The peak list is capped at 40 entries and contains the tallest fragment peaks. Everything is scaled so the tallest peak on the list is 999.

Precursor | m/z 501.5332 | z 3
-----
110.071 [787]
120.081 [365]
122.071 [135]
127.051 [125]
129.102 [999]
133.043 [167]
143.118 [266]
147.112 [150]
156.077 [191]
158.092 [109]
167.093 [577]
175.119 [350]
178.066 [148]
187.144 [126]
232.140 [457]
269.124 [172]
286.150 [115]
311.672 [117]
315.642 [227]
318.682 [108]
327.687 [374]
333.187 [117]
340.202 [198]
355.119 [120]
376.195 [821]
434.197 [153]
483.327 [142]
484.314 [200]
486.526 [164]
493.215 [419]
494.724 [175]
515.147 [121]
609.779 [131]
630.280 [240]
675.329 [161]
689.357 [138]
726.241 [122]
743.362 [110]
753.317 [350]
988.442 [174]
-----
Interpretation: [Carbamidomethyl]-HC[Carbamidomethyl]C[Carbamidomethyl]PGGFHC[Carbamidomethyl]SAR
Posterior probability: 50%
Alternative assignments: H[Carbamidomethyl]C[Carbamidomethyl]C[Carbamidomethyl]PGGFHC[Carbamidomethyl]SAR [35%]
Fragment ions (first sequence): 110.071 imm(H), 120.081 imm(F), 133.043 imm(C(cam)), 158.092 y1-NH3, 167.093 a1, 175.119 y1, 178.066 b2^2+, 315.642 y5^2+, 333.187 y3, 355.119 b2, 493.215 y4, 494.724 y9^2+, 515.147 b3, 630.280 y5, 726.241 b6, 988.442 y9

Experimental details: Proteins were subjected to digestion with trypsin. Fragmentation was carried out by HCD, with Q Exactive as the instrument.